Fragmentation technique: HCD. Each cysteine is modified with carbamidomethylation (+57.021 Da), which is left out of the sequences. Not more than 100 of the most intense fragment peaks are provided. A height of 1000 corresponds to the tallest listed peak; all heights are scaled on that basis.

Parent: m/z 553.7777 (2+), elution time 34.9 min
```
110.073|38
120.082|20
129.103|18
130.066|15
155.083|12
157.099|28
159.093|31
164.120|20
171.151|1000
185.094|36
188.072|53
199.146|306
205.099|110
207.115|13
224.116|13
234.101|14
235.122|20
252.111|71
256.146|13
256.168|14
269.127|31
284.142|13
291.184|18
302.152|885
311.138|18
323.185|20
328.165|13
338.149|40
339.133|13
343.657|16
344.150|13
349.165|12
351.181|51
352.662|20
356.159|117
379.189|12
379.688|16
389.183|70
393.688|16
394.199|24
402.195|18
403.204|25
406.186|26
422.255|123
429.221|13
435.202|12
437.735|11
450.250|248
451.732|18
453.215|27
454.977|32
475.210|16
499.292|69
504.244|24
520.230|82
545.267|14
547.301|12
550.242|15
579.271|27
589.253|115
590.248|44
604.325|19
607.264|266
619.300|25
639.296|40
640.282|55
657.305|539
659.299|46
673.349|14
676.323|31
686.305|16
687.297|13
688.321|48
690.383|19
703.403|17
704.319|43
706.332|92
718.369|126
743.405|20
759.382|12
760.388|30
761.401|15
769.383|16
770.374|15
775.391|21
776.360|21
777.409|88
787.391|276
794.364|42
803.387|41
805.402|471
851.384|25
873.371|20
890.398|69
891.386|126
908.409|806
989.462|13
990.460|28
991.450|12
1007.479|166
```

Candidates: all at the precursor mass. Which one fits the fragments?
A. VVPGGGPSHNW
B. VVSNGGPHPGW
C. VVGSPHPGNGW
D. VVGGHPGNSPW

D. Compare the matched b and y ions: 7 for A, 6 for B, 8 for C and 18 for D.

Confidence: very strong
Assignments:
171.15  a2
302.15  y2
908.41  y9
657.31  y6
805.40  b9
199.15  b2
787.39  b9-H2O
450.25  b5
1007.48  y10
718.37  b8
891.39  y9-NH3
422.26  a5
356.16  int(PGNS)
205.10  y1
777.41  a9
252.11  int(GGH)
389.18  y3
890.40  y9-H2O
640.28  y6-NH3
351.18  int(VGGH)
794.36  y7
639.30  y6-H2O
110.07  Imm-H
185.09  int(SP)
159.09  Imm-W
269.13  int(PGN)
157.10  int(VG)
990.46  y10-NH3
453.22  int(PGNSP)
406.19  int(HPGN)
851.38  y8
403.20  b9²⁺
504.24  y10²⁺
394.20  b9-H2O²⁺
776.36  y7-H2O
235.12  int(HP)
604.33  b7
129.10  int(VG-CO)
451.73  b10²⁺
256.17  b3
545.27  p-NH3²⁺
989.46  y10-H2O
284.14  y2-H2O
547.30  b6
155.08  int(PG)
349.17  int(GGHP)